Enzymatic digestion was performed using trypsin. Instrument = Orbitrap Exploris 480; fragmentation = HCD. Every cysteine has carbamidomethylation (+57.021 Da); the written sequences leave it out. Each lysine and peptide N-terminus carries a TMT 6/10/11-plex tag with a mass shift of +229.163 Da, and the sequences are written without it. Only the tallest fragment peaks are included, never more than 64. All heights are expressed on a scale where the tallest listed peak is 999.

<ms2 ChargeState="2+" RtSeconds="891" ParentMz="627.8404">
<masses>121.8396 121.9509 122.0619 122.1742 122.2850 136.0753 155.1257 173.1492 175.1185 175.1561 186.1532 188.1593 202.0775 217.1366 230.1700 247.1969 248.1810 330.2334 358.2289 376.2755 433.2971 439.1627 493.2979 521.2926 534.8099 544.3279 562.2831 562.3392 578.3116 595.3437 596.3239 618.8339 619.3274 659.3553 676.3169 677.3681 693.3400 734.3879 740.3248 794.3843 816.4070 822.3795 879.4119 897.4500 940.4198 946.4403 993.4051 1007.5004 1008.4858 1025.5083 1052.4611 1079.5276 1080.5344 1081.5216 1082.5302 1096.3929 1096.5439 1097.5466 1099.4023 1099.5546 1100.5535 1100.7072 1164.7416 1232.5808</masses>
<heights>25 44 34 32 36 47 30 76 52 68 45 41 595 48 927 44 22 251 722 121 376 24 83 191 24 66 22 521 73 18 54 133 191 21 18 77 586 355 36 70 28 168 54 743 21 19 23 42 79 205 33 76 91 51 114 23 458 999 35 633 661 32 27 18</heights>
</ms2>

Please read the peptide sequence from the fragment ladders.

Charge 2+ and m/z 627.8404 put the neutral mass of the precursor at 1253.666 Da.

y ladder as read from the C-terminus, with water plus a proton (19.018) as the base:
y1 376.2755: +357.2577 = K(+229.16)
y2 433.2971: +57.0216 = G
y3 562.3392: +129.0421 = E
y4 677.3681: +115.0289 = D
y5 734.3879: +57.0198 = G
y6 897.4500: +163.0621 = Y
Final y -> MH+: 357.22 = Q with the terminal +229.16

b series (read from the N-terminus; start 1.007, a proton):
b1 358.2289: +357.2216 = Q with the terminal +229.16
b2 521.2926: +163.0637 = Y
b3 578.3116: +57.0190 = G
b4 693.3400: +115.0284 = D
b5 822.3795: +129.0395 = E
b6 879.4119: +57.0324 = G
MH+ less water exceeds the last b ion by 357.25, corresponding to K(+229.16)

The match is the peptide QYGDEGK. Its calculated mass is 1253.666 Da.

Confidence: confident, 99%
Fragment assignments: imm(Y) = 136.0753, whole tag = 230.1700, a1 = 330.2334, b1 = 358.2289, y1 = 376.2755, y2 = 433.2971, a2 = 493.2979, b2 = 521.2926, y3-H2O = 544.3279, y3 = 562.3392, b3 = 578.3116, parent-H2O++ = 618.8339, parent-NH3++ = 619.3274, y4-H2O = 659.3553, b4-NH3 = 676.3169, y4 = 677.3681, b4 = 693.3400, y5 = 734.3879, a5 = 794.3843, b5 = 822.3795, b6 = 879.4119, y6 = 897.4500